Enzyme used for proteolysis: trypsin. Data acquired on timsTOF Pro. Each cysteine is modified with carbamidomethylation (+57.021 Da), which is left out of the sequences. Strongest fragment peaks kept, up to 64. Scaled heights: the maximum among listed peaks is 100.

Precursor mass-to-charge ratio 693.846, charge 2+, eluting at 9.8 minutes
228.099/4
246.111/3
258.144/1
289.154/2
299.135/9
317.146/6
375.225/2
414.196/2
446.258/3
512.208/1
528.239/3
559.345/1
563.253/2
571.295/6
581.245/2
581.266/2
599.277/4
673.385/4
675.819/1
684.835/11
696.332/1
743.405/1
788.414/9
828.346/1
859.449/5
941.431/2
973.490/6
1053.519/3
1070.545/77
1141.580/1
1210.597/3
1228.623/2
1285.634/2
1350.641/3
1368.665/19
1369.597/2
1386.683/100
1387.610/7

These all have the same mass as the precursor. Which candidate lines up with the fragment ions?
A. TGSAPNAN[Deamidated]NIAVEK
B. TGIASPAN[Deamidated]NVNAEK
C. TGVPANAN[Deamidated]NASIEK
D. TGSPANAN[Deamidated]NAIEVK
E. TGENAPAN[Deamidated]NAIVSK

The answer is A. Per candidate, the matched b and y ions number 19 for A, 2 for B, 3 for C, 15 for D and 2 for E.

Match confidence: 90%
Lower-ranked matches: TGSAPNANN[Deamidated]IAVEK [5%]
Annotation for the first candidate:
228.10  b3-H2O
246.11  b3
258.14  y2-H2O
299.14  b4-H2O
317.15  b4
375.23  y3
414.20  b5
446.26  y4
512.21  int PNAN[Deamidated]N
528.24  b6
559.35  y5
571.30  y11^2
581.27  b7-H2O
599.28  b7
673.39  y6
684.84  precursor-H2O^2
788.41  y7
828.35  b9
859.45  y8
941.43  b10
973.49  y9
1053.52  y10-NH3
1070.55  y10
1141.58  y11
1210.60  y12-H2O
1228.62  y12
1285.63  y13
1386.68  precursor